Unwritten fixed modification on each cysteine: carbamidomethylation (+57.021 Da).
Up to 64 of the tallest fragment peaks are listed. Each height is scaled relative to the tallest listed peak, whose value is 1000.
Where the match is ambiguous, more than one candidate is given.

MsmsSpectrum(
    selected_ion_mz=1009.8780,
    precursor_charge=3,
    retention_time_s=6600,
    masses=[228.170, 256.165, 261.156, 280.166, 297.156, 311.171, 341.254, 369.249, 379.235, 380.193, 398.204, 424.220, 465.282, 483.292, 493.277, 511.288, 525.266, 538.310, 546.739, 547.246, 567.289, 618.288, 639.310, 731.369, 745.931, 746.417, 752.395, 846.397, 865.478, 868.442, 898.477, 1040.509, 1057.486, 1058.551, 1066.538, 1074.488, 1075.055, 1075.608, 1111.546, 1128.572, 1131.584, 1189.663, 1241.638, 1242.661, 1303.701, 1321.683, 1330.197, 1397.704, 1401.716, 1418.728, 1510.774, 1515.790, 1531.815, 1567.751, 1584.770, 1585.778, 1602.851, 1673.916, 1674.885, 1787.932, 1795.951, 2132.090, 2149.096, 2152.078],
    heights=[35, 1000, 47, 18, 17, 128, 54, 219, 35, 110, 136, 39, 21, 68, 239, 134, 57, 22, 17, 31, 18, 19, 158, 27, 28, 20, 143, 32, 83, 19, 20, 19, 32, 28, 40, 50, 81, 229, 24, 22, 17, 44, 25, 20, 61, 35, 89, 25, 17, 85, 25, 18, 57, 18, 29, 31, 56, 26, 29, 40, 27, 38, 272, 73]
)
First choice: (+43.01)-VLIPVNSIPTYNAALDNNPLLLNTYNK (prob. 0.99)
Calculated monoisotopic mass: 3026.6077 Da | Precursor mass error: +1.5 ppm | Share of listed intensity explained: 72% | Backbone bonds with an ion: 17 of 26 | Protein match: Zinc fingers and homeoboxes protein 1 (ZHX1, Q9UKY1) | Taxon: Homo sapiens | Measured neutral mass: 3026.612 Da
Peak annotations:
m/z 228.170: a2
m/z 256.165: b2
m/z 261.156: y2
m/z 311.171: internal PVN
m/z 341.254: a3
m/z 369.249: b3
m/z 398.204: internal PVNS
m/z 424.220: y3
m/z 511.288: internal PVNSI
m/z 525.266: y4
m/z 538.310: y9^2
m/z 618.288: internal PTYNAA
m/z 639.310: y5
m/z 752.395: y6
m/z 865.478: y7
m/z 1066.538: y19-NH3^2
m/z 1075.055: y19^2
m/z 1075.608: y9
m/z 1131.584: y20^2
m/z 1189.663: y10
m/z 1303.701: y11
m/z 1321.683: y24-NH3^2
m/z 1330.197: y24^2
m/z 1418.728: y12
m/z 1531.815: y13
m/z 1602.851: y14
m/z 1787.932: y16
m/z 2149.096: y19

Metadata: Sample from Homo sapiens. Sample details: strain: U2OS; treatment: hydroxyurea; time: 2 h; extract: His10-SUMO-2 conjugate purification (denaturing). Proteins were proteolysed with trypsin. Acquired with HCD fragmentation.